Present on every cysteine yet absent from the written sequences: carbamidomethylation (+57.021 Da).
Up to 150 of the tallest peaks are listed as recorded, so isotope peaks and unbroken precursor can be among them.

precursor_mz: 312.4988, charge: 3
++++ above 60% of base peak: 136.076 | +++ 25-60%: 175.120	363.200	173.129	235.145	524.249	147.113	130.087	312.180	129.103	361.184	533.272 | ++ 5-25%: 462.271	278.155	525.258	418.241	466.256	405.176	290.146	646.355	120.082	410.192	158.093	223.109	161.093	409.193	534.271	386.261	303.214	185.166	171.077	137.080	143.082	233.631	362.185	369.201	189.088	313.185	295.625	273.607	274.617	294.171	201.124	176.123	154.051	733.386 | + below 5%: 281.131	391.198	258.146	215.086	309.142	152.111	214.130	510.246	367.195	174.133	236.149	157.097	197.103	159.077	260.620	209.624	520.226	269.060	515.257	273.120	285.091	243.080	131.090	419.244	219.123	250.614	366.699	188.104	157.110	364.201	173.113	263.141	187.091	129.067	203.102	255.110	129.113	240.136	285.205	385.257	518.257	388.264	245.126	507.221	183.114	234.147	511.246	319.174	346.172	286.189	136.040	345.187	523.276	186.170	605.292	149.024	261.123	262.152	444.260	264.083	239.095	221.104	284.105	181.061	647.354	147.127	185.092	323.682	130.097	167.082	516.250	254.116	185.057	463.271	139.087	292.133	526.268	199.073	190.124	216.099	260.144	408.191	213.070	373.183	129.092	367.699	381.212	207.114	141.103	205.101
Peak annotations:
- y1, 147.113
- y2, 303.214
- y2²⁺, 152.111
- y3, 418.241
- y3²⁺, 209.624
- y4, 533.272
- y5, 646.355
- y5²⁺, 323.682
- y6, 733.386
- y6²⁺, 367.195
- b2, 203.102
- y1-H2O, 129.103
- y1-NH3, 130.087
- y2-H2O, 285.205
- y2-NH3, 286.189
- y4-H2O, 515.257
- b2-H2O, 185.092
- imm(R), 129.113
- y1-NH3+i, 131.090
- y6²⁺+i, 367.699
- y3+i, 419.244
- y4+i, 534.271
- y5+i, 647.354
Sequence: TTSLDDRK - 0.99
Calculated mass: 934.4720 Da | Mass error: +2.8 ppm | Share of listed intensity explained: 20% | Bond coverage: 6 of 7 | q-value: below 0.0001 | Neutral mass: 934.475 Da | Order taken from the database: none

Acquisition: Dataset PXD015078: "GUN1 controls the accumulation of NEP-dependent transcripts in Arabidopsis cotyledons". Sample organism: Arabidopsis thaliana. Conditions of this sample: strain: Col-0; genotype: wild type; material: seedlings (cotyledons); treatment: lincomycin; time: 6 days after sowing; extract: soluble protein fraction. The proteins were cleaved with trypsin. Note that the instrument was Q Exactive.